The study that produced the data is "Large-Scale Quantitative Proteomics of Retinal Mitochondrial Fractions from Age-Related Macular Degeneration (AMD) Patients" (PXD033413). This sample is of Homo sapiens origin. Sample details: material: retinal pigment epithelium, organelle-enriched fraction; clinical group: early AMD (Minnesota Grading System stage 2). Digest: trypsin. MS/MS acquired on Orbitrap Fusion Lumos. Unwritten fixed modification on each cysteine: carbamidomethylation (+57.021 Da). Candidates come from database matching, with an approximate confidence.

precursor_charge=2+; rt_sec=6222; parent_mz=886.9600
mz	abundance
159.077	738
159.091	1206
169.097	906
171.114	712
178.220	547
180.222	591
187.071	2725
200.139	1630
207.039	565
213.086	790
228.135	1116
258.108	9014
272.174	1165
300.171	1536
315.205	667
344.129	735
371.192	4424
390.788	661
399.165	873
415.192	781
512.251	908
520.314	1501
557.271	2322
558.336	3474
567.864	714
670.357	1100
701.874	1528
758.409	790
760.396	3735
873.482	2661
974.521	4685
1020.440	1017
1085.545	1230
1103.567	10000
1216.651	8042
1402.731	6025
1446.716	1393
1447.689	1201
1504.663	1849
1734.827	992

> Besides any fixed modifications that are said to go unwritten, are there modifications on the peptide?
Nope.

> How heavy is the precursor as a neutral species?
By the relation M = (m/z − 1.00728) × 2, M is 1771.905 Da.

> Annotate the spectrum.
1103.567 is y10, 258.108 is b3, 1216.651 is y11, 1402.731 is y12, 974.521 is y9, 371.192 is b4, 760.396 is y7, 558.336 is y5, 187.071 is b2, 873.482 is y8, 557.271 is b5, 200.139 is y2-H2O, 300.171 is int LW, 701.874 is y12++, 159.091 is W immonium, 272.174 is int LW-CO, 670.357 is b6, 169.097 is int PA, 758.409 is y13++, 159.077 is a2, 315.205 is y3

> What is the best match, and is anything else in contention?
DAALWLETLSDSRPAK
Confidence in the match: very high, 99%

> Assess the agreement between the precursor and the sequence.
Against the calculated m/z of 886.9625, the error is -2.8 ppm.

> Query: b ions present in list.
b2, b3, b4, b5 and b6.

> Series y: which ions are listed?
y3, y5, y7, y8, y9, y10, y11, y12 and y13.

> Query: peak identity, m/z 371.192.
For m/z 371.192, the assignment is b4: the first 4 residues (DAAL), charge 1+.